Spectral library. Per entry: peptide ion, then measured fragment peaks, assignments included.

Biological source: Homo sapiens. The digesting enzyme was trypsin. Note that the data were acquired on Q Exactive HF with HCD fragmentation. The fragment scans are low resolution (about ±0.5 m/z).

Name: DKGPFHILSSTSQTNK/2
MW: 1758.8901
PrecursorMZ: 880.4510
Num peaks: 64
129.1 71 y1-18
147.1 35 y1
175.1 40
209.1 36
216.1 25 a2
223.3 24
226.1 42 b2-18
244.1 28 b2
246.2 23
251.2 21
266.3 25
344.1 23 y3-18
345.1 27 y3-17
346.2 38
362.2 45 y3
382.3 21
411.3 33
428.2 28
439.2 53
442.4 29
477.3 22
505.1 31
524.4 24
554.5 26
567.3 22
577.4 22 y5
579.3 30
592.9 34
607.8 28
617.6 22
619.4 23
632.4 31
637.6 39
654.3 33 a6
665.3 32 b6-17
678.1 23
682.2 48 y12^2 or b6
683.2 31
692.5 25
712.3 21
750.4 33
759.1 31 y14^2
766.8 22
767.5 59
773.5 30
780.7 26
795.4 94 b7
796.5 29 b7+i
816.4 100
817.5 49
827.6 27
836.4 29
850.2 32
852.3 44 y8
853.3 24 y8+i
862.7 28
863.4 21
865.3 34
882.8 27
965.5 56 y9
966.6 35 y9+i
977.4 27 b9-18
1078.6 38 y10
1215.7 23 y11
ID confidence: 98%

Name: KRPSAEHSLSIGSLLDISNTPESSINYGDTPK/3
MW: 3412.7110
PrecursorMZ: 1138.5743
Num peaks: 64
129.2 28 y1-18
181.1 60
201.2 30
227.1 29 y2-17
240.1 28
244.2 53 y2
286.2 33
342.4 27
345.3 36 y3
389.6 33
401.1 44
404.1 39
424.7 36
438.3 34
485.9 32
489.8 27
495.5 31
513.3 33
517.4 45 y5
538.2 42
538.9 51
547.2 48
595.2 38
632.5 59 b12^2
642.2 32
666.8 85
669.4 41 b6
676.0 28 b13^2
677.2 27
723.4 43
729.2 27
732.3 56
746.4 27
762.8 35
789.0 41 b15^2
794.4 56 y7
807.5 29 b23^3
838.1 28
846.6 67 b16^2
876.5 38
893.7 58
903.1 27 b17^2
1006.4 37
1019.3 90
1020.0 35
1029.6 28
1037.9 36
1042.7 32
1051.6 36
1053.8 36
1075.6 51
1081.4 36 y10
1097.3 36
1098.3 27
1105.9 36
1106.6 35
1107.2 49
1178.6 40
1188.6 63
1189.6 53
1207.6 29
1263.5 31
1307.6 100 y12
1308.6 69 y12+i
ID confidence: 99%